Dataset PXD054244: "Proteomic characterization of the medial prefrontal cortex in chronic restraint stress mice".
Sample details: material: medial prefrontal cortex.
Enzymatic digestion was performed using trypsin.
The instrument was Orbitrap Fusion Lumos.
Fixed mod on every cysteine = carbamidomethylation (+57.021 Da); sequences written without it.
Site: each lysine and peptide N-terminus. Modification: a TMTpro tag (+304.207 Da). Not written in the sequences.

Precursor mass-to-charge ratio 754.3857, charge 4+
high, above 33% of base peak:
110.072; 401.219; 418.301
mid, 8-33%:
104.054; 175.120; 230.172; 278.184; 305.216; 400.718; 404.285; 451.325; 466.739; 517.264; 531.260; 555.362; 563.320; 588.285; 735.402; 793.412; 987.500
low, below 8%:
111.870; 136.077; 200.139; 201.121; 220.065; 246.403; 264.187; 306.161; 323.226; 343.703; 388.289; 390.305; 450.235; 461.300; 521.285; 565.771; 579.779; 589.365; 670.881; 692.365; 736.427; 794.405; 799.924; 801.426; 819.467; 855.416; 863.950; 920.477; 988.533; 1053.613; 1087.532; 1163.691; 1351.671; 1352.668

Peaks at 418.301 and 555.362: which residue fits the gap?
The difference is 137.061, which corresponds to histidine (H), residue mass 137.059.

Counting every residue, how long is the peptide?
A total of 20 residues.

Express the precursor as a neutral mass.
3013.514 Da, where the mass equals 4 times (m/z − 1.00728).

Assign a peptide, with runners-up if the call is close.
#1 LHMDMENLQEEKDTEISSTR - confident

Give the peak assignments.
ion	m/z
y1	175.120
y4	450.235
y5	563.320
y6	692.365
y7	793.412
y9^2	670.881
y10^2	735.402
y11^2	799.924
y12^2	863.950
y13^2	920.477
b1	418.301
b2	555.362
b2^2	278.184
b3^2	343.703
b4	801.426
b4^2	401.219
b5^2	466.739
b6^2	531.260
b7^2	588.285
b7-NH3^2	579.779
a1	390.305
Imm-M	104.054
Imm-H	110.072
tag ion	305.216

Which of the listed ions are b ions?
b1, b2, b3, b4, b5, b6 and b7.